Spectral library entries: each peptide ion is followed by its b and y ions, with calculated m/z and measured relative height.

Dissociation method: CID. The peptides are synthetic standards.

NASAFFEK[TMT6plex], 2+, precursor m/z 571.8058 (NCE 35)
186.087(11.0%) = b2
273.119(4.0%) = b3
344.156(10.0%) = b4
376.276(52.0%) = y1
400.231(8.0%) = y4++
435.750(2.0%) = y5++
479.266(24.0%) = y6++
491.225(35.0%) = b5
505.318(72.0%) = y2
514.784(24.0%) = y7++
638.293(24.0%) = b6
652.387(100.0%) = y3
767.336(17.0%) = b7
799.455(69.0%) = y4
870.492(27.0%) = y5
957.524(22.0%) = y6

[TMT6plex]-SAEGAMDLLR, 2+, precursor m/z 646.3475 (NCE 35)
288.203(2.0%) = y2
317.202(9.0%) = b1
388.239(9.0%) = b2
401.287(77.0%) = y3
516.314(3.0%) = y4
517.282(26.0%) = b3
574.303(13.0%) = b4
718.392(2.0%) = y6
775.413(24.0%) = y7
776.381(22.0%) = b6
891.408(100.0%) = b7
904.456(6.0%) = y8
975.493(9.0%) = y9
1004.492(20.0%) = b8
1117.576(13.0%) = b9

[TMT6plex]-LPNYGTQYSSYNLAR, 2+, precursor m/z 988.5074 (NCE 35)
343.254(25.0%) = b1
359.240(1.0%) = y3
473.283(3.0%) = y4
554.350(3.0%) = b3
636.346(2.0%) = y5
717.413(7.0%) = b4
723.378(5.0%) = y6
774.435(3.0%) = b5
810.410(9.0%) = y7
817.384(21.0%) = y14++
875.482(3.0%) = b6
973.474(10.0%) = y8
1003.541(5.0%) = b7
1101.532(6.0%) = y9
1166.604(4.0%) = b8
1202.580(5.0%) = y10
1253.636(3.0%) = b9
1259.601(16.0%) = y11
1340.668(2.0%) = b10
1422.665(9.0%) = y12
1503.732(2.0%) = b11
1536.708(3.0%) = y13
1617.775(5.0%) = b12
1633.760(100.0%) = y14
1730.859(2.0%) = b13
1801.896(3.0%) = b14

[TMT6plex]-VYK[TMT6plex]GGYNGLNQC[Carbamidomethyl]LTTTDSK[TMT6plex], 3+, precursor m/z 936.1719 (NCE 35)
329.239(8.3%) = b1
376.276(29.2%) = y1
425.284(2.1%) = b3++
463.308(70.8%) = y2
482.305(2.1%) = b5++
492.302(10.4%) = b2
563.837(8.3%) = b6++
577.800(4.2%) = y8++
578.335(22.9%) = y3
620.858(16.7%) = b7++
641.829(2.1%) = y9++
649.369(37.5%) = b8++
679.382(45.8%) = y4
698.851(4.2%) = y10++
705.911(33.3%) = b9++
755.393(6.2%) = y11++
762.932(81.2%) = b10++
780.430(52.1%) = y5
783.903(2.1%) = y12++
826.962(47.9%) = b11++
840.925(6.2%) = y13++
849.560(14.6%) = b3
881.478(89.6%) = y6
906.581(10.4%) = b4
906.977(52.1%) = b12++
922.456(2.1%) = y14++
950.967(6.2%) = y15++
963.603(45.8%) = b5
979.478(2.1%) = y16++
994.562(35.4%) = y7
1014.043(35.4%) = b14++
1064.567(16.7%) = b15++
1115.091(8.3%) = b16++
1126.666(10.4%) = b6
1154.592(35.4%) = y8
1158.107(8.3%) = y17++
1172.604(100.0%) = b17++
1216.120(6.2%) = b18++
1239.639(22.9%) = y18++
1240.709(18.8%) = b7
1282.651(12.5%) = y9
1297.730(8.3%) = b8
1396.694(18.8%) = y10
1410.815(14.6%) = b9
1509.778(4.2%) = y11
1524.858(10.4%) = b10
1566.799(8.3%) = y12
1652.916(6.2%) = b11
1680.842(2.1%) = y13

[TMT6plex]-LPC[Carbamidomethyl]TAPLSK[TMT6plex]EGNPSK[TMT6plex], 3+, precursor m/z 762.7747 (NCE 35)
343.254(17.0%) = b1
376.276(2.0%) = y1
560.361(10.0%) = y3
609.366(2.0%) = y7++
652.882(4.0%) = y8++
674.403(2.0%) = y4
701.385(1.0%) = b4
713.928(4.0%) = b9++
731.425(6.0%) = y5
757.951(3.0%) = y10++
772.422(2.0%) = b5
778.450(6.0%) = b10++
793.469(3.0%) = y11++
806.960(2.0%) = b11++
843.993(2.0%) = y12++
860.468(2.0%) = y6
863.982(14.0%) = b12++
924.008(3.0%) = y13++
956.024(2.0%) = b14++
972.535(100.0%) = y14++
982.559(1.0%) = b7
1514.894(2.0%) = y10

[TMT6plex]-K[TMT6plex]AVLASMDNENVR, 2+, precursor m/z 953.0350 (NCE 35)
388.230(11.1%) = y3
439.195(2.8%) = y7++
574.772(5.6%) = y10++
587.428(27.8%) = b1
631.316(100.0%) = y5
637.881(16.7%) = b8++
658.465(16.7%) = b2
659.825(8.3%) = y12++
694.902(13.9%) = b9++
746.343(2.8%) = y6
757.534(36.1%) = b3
759.424(13.9%) = b10++
816.445(33.3%) = b11++
865.979(16.7%) = b12++
870.618(36.1%) = b4
877.383(25.0%) = y7
941.655(11.1%) = b5
964.415(8.3%) = y8
1028.687(8.3%) = b6
1035.452(22.2%) = y9
1148.536(16.7%) = y10
1159.727(5.6%) = b7
1247.605(13.9%) = y11
1274.754(94.4%) = b8
1318.642(27.8%) = y12
1388.797(5.6%) = b9
1517.840(8.3%) = b10
1631.883(2.8%) = b11
1730.951(11.1%) = b12

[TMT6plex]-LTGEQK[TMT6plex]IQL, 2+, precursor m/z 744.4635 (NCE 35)
343.254(23.0%) = b1
444.302(12.0%) = b2
501.323(6.0%) = b3
558.345(99.0%) = b6++
573.340(1.0%) = y8++
614.887(67.0%) = b7++
630.366(28.0%) = b4
678.916(100.0%) = b8++
758.425(11.0%) = b5
858.561(23.0%) = y5
987.604(6.0%) = y6
1044.625(26.0%) = y7
1115.682(5.0%) = b6
1145.673(44.0%) = y8
1228.767(5.0%) = b7